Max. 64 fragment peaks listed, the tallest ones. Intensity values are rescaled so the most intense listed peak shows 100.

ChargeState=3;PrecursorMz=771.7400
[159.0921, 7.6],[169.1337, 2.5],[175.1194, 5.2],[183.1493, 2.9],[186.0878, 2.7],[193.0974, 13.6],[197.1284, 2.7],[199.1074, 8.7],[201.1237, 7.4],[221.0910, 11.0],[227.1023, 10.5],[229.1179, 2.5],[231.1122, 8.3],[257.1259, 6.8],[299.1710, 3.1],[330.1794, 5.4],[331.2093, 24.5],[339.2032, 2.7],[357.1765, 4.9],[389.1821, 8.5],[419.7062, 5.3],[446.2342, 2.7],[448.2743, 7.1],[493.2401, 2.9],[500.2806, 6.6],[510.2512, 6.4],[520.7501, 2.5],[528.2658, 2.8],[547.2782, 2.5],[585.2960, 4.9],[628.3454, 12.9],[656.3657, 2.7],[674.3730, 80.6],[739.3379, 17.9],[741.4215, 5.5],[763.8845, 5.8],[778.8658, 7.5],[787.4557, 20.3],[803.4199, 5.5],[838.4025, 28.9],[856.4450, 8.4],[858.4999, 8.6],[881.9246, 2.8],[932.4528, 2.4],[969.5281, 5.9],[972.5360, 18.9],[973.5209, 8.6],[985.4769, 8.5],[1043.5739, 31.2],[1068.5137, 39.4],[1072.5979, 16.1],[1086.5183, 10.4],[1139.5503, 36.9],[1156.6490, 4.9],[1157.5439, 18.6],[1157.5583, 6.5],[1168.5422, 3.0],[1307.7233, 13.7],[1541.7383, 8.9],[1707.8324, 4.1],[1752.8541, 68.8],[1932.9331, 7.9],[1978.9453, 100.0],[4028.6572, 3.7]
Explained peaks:
y4+	448.2743
y6+ +PE	674.3730
y7+ +I	787.4557
y8+ +A	858.4999
y9+ +N	972.5360
y10+ +A	1043.5739
y11+ +I	1156.6490
b7+	739.3379
b8+ +V	838.4025
b8++	419.7062
b9+ +F	985.4769
b9++	493.2401
b10+ +T	1086.5183
b11+ +A	1157.5583
b15++	763.8845
y6-H2O+	656.3657
b10-H2O+	1068.5137
b11-H2O+	1139.5503
int AN	186.0878
int PE-CO	199.1074
int VT	201.1237
int PE	227.1023
int EV	229.1179
int ANA	257.1259
int IAN	299.1710
int PETSL	528.2658
Proposed peptides:
  TGHNVTEVFTAIANAIPETSLK | 99%
Formula: C102H165N27O34; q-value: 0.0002; Protein match: Vacuolar protein sorting-associated protein 21 (SMACR_02172, A0A8S8ZRD8); Residues the ladder does not order: T1-E7, P17-E18, T19-K22

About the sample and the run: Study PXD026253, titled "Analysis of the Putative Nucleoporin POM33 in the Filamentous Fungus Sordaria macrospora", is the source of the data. Taxonomy: Sordaria macrospora. Enzyme used for proteolysis: trypsin. Measurements were performed with Q Exactive HF as the instrument. Note that fragments of known charge are reported as if singly charged.